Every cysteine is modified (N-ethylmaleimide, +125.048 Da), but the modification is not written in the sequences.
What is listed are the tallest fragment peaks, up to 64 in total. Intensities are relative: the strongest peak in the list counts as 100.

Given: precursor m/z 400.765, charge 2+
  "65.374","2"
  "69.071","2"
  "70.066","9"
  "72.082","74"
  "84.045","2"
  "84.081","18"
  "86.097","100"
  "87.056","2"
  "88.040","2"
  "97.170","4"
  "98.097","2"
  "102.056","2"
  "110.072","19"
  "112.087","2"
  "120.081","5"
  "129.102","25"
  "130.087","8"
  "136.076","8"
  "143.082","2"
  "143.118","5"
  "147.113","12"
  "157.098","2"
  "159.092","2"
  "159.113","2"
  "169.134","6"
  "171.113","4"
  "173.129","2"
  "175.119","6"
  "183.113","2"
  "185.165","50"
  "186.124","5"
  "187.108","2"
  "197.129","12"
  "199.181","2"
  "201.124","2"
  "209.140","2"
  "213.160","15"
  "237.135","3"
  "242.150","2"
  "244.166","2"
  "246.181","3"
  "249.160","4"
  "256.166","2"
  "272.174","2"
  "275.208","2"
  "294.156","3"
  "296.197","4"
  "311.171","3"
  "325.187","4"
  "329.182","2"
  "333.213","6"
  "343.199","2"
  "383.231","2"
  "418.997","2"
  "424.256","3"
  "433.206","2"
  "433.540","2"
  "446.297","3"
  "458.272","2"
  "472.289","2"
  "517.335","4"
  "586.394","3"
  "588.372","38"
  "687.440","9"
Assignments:
147.113: y1 +K
246.181: y2 +V
333.213: y3 +S
446.297: y4 +I
517.335: y5 +A
588.372: y6 +A
687.440: y7 +V
213.160: b2 +IV
129.102: y1-18
130.087: y1-17
185.165: a2
143.082: internal AA
143.118: internal VA-28
159.113: internal SV-28
171.113: internal VA
173.129: internal IS-28
183.113: internal IS-18
187.108: internal SV
201.124: internal IS
242.150: internal VAA
256.166: internal AAI
343.199: internal AAIS
72.082: imm V
84.081: imm K-17
86.097: imm L/I
Suggested sequence: IVAAISVK
Chance of being right: 0.99
Mods: none; Bond coverage: 7 of 7; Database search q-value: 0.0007; Order not fixed by the main ion series: none

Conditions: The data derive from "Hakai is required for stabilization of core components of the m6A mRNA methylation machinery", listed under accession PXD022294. The origin of the sample is Drosophila melanogaster. Conditions of this sample: strain: S2R+; material: cells; genotype: control knockdown (lacZ dsRNA). The protease here was trypsin. Note that the data were acquired on Q Exactive Plus with HCD fragmentation.